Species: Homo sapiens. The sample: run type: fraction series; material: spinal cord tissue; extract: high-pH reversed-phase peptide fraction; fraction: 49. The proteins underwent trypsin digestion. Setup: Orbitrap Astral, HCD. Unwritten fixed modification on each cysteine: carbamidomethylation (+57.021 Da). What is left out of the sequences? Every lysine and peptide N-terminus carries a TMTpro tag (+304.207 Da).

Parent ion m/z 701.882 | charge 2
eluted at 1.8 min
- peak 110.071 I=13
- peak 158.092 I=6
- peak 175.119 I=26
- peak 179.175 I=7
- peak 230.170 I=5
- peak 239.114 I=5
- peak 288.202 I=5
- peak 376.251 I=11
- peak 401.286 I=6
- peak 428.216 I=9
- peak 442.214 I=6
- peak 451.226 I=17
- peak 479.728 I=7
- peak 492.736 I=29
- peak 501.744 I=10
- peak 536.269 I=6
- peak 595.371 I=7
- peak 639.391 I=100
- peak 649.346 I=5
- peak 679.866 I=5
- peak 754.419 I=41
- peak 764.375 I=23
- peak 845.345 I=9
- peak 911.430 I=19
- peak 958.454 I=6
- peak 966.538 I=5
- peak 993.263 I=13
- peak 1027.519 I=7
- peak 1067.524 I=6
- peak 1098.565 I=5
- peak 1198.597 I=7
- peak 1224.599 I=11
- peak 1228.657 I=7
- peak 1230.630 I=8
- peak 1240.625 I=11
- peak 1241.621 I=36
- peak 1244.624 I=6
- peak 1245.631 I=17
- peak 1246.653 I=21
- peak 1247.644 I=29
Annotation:
110.071  immonium H
158.092  y1-NH3
175.119  y1
239.114  internal HT
288.202  y2
376.251  b1
401.286  y3
442.214  b6-H2O^2
451.226  b6^2
492.736  b7-H2O^2
501.744  b7^2
639.391  y5
649.346  b4
754.419  y6
764.375  b5
1027.519  y9
1228.657  b9
Candidate: AGTDDHTLIR
ID confidence: 99%
Could also be: none close
Modifications: only the fixed ones
Formula: C53[13C]7H100N16[15N]2O20
Calculated monoisotopic mass: 1401.7537 Da
Explained intensity: 55%
Backbone bonds with an ion: 7 of 9
Species: Homo sapiens
Peptide ends: one end was not made by the enzyme